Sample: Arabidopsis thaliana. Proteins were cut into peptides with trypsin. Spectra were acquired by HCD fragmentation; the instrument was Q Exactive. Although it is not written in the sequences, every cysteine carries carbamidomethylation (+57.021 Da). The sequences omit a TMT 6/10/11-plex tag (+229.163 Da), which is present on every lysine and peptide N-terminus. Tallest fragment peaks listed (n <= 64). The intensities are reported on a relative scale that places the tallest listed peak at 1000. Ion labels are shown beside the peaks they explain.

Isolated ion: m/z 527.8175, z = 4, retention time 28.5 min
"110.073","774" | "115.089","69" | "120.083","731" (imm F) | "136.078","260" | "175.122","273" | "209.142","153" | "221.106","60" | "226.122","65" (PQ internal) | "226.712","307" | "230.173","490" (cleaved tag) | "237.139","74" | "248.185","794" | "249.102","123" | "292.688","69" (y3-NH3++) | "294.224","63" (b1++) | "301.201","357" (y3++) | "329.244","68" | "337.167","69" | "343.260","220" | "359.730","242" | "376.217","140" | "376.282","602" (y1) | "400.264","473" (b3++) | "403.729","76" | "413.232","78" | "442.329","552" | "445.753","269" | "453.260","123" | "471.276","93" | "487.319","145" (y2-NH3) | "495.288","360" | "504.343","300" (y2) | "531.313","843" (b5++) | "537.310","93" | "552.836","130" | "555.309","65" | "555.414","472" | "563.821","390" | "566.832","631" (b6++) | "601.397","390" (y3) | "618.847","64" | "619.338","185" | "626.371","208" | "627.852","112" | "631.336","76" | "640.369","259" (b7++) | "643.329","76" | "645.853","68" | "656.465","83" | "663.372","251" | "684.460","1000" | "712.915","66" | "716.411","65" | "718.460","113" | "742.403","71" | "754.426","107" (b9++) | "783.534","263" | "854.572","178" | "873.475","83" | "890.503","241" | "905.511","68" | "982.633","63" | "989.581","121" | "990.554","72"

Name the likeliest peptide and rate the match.
KPDFDAFIDPQK (confidence 0.99)

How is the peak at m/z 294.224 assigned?
The m/z 294.224 peak is b1++, meaning the first residue (K), charge 2+.